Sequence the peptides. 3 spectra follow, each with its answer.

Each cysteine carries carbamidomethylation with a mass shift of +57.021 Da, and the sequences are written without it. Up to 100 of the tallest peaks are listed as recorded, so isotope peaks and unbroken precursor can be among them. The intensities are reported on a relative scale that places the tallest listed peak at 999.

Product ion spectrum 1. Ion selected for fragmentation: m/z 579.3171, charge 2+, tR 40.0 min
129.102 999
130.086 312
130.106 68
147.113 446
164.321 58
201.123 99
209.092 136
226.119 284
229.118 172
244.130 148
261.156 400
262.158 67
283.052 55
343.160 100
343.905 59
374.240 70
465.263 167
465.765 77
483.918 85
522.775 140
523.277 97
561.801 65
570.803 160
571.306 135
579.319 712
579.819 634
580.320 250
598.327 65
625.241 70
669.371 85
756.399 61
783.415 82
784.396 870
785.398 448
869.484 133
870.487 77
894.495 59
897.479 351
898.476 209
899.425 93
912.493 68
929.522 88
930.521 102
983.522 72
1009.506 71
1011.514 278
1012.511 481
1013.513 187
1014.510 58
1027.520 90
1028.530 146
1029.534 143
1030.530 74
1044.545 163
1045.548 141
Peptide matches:
  IDNVRGEINK, confident, 99%
Monoisotopic mass: 1156.6200 Da; Mass error: -0.3 ppm
Fragment matches:
y1+ +K	147.113
y2+ +N	261.156
y3+ +I	374.240
y8+	929.522
y8++	465.263
y9+ +D	1044.545
y9++	522.775
b2+ +ID	229.118
b3+ +N	343.160
b5+ +VR	598.327
b7+ +GE	784.396
b8+ +I	897.479
b9+ +N	1011.514
y1-H2O+	129.102
y1-NH3+	130.086
y2-NH3+	244.130
y8-NH3+	912.493
y9-NH3+	1027.520
a2+	201.123
a7+	756.399
a8+	869.484
a9+	983.522
prec-NH3++	570.803
prec++	579.319
y1-H2O+ iso1	130.106
y2+ iso1	262.158
y8++ iso1	465.765
y9++ iso1	523.277
prec-NH3++ iso1	571.306
prec++ iso1	579.819
prec++ iso2	580.320
b7+ iso1	785.398
a8+ iso1	870.487
b8+ iso1	898.476
y8+ iso1	930.521
y9+ iso1	1045.548

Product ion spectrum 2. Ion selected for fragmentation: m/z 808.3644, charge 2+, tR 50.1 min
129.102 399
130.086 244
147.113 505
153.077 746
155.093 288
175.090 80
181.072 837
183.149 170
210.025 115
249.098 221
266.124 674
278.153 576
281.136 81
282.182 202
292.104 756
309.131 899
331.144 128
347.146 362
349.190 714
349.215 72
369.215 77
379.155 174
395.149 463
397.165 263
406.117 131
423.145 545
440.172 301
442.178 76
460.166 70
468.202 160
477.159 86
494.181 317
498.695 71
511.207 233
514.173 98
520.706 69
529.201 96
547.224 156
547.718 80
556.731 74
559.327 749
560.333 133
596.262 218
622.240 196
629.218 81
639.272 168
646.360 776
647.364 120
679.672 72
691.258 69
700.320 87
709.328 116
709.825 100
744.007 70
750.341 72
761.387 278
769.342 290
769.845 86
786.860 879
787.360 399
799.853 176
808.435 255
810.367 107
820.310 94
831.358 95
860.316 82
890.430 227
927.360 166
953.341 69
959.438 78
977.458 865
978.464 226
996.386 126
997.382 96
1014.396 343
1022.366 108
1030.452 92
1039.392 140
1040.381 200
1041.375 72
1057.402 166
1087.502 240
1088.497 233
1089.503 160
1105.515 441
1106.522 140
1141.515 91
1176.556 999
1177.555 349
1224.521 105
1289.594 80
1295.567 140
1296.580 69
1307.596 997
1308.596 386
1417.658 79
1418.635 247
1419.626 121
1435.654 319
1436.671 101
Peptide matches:
  [Carbamyl]-HQMAQSEDSPIAMK, fairly confident, 90%
Monoisotopic mass: 1614.7130 Da; Mass error: +0.8 ppm
Fragment matches:
y1+ +K	147.113
y2+ +M	278.153
y3+ +A	349.190
y5+ +PI	559.327
y6+ +S	646.360
y7+ +D	761.387
y8+ +E	890.430
y9+ +S	977.458
y10+ +Q	1105.515
y11+ +A	1176.556
y12+ +M	1307.596
y13+ +Q	1435.654
b1+ +[Carbamyl]-H	181.072
b2+ +Q	309.131
b3+ +M	440.172
b4+ +A	511.207
b5+ +Q	639.272
b9+	1057.402
b9++	529.201
y1-H2O+	129.102
y1-NH3+	130.086
y10-H2O+	1087.502
y12-H2O+	1289.594
y13-NH3+	1418.635
y13-H2O++	709.328
b2-NH3+	292.104
b3-NH3+	423.145
b4-NH3+	494.181
b5-NH3+	622.240
b8-NH3+	953.341
b9-H2O+	1039.392
b9-NH3+	1040.381
a1+	153.077
a2+	281.136
prec-NH3++	799.853
PIA internal	282.182
QMA internal	331.144
SPIA internal	369.215
QSED internal	460.166
y5+ iso1	560.333
y6+ iso1	647.364
y13-H2O++ iso1	709.825
y9+ iso1	978.464
y10-H2O+ iso1	1088.497
y10-H2O+ iso2	1089.503
y10+ iso1	1106.522
y11+ iso1	1177.555
y12+ iso1	1308.596
y13-NH3+ iso1	1419.626

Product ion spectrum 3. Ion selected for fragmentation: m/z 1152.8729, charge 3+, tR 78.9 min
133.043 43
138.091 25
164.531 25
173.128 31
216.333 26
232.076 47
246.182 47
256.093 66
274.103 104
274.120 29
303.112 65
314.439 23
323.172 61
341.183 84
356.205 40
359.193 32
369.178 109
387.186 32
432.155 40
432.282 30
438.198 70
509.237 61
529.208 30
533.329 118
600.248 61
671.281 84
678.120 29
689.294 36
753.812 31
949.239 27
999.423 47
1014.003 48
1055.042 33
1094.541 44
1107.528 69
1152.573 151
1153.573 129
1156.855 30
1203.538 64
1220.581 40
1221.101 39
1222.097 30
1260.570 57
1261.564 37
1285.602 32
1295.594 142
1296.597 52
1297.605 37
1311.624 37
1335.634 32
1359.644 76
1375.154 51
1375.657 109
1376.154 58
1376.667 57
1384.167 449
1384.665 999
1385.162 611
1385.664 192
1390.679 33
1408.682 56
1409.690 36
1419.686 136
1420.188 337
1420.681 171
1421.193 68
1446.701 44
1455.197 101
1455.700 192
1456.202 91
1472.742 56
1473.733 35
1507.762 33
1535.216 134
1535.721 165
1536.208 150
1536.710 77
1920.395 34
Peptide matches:
  EGSICAAPTENNWYRAQVISTSEENDTSVVK selected as M+1, confident, 99%
Monoisotopic mass: 3454.5947 Da
Fragment matches:
y2+ +VK	246.182
y3++ +V	173.128
y4+ +S	432.282
y5+ +T	533.329
y10+	1107.528
y12+ +ST	1295.594
y13+ +I	1408.682
y14+ +V	1507.762
y21++	1220.581
y23++ +TE	1335.634
y24++ +P	1384.167
y25++ +A	1419.686
y26++ +A	1455.197
y27++ +C	1535.216
b3+ +EGS	274.103
b4+ +I	387.186
b7+ +CAA	689.294
y13-H2O+	1390.679
y24-H2O++	1375.154
y24-NH3++	1375.657
y26-NH3++	1446.701
b3-H2O+	256.093
b4-H2O+	369.178
b5-H2O+	529.208
b6-H2O+	600.248
b7-H2O+	671.281
a4+	359.193
CA internal	232.076
IC internal	274.120
CAA internal	303.112
AAPT internal	341.183
RAQ internal	356.205
imm C(cam)	133.043
y12+ iso1	1296.597
y12+ iso2	1297.605
y24-NH3++ iso1	1376.154
y24-NH3++ iso2	1376.667
y24++ iso1	1384.665
y24++ iso2	1385.162
y24++ iso3	1385.664
y13+ iso1	1409.690
y25++ iso1	1420.188
y25++ iso2	1420.681
y25++ iso3	1421.193
y26++ iso1	1455.700
y26++ iso2	1456.202
y27++ iso1	1535.721

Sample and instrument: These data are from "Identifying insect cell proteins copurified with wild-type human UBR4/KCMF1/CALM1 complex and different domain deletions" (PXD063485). The analysed material came from Trichoplusia ni. Experimental condition: strain: High Five cells; material: purified recombinant human UBR4/KCMF1/CALM1 complex with copurified insect proteins; extract: HisTrap affinity and size-exclusion purification. The digesting enzyme was trypsin. Data were collected with HCD fragmentation on Orbitrap Exploris 480.